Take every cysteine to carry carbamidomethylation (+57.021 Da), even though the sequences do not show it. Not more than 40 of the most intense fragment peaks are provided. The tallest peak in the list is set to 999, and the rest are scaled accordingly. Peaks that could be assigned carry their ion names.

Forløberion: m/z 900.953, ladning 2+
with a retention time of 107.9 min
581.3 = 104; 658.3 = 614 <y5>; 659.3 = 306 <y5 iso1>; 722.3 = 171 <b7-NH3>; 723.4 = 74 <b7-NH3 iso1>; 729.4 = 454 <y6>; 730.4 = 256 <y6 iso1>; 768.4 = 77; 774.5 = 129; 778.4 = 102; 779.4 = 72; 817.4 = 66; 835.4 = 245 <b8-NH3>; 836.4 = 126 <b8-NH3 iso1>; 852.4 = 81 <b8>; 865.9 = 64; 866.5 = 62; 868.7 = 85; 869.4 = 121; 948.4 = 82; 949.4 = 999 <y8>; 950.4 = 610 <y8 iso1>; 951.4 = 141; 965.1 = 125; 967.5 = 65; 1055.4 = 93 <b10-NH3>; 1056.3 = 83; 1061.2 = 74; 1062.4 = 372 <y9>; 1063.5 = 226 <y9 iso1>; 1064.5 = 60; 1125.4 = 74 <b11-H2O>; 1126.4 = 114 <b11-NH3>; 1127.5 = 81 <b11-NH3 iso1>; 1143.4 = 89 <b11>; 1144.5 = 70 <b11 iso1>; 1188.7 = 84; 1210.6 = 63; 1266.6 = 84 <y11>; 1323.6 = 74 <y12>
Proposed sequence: YLNSGGFIGYAPYVNR[Label:13C(6)15N(4)], 0.90
Elemental formula: C78[13C]6H119N17[15N]4O23
Calculated monoisotopic mass: 1799.8870 Da
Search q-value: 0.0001
Taxon: Homo sapiens
Order not fixed by the main ion series: Y1-S4, G6-F7, G9-Y10, P12-R16

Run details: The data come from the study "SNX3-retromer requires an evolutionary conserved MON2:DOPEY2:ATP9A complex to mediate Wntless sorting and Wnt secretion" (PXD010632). The sample was sourced from Homo sapiens. The protease here was trypsin. Peptides were fragmented with CID and the spectra were recorded on LTQ Orbitrap Velos. Fragment masses are of low resolution, good to about 0.5 m/z.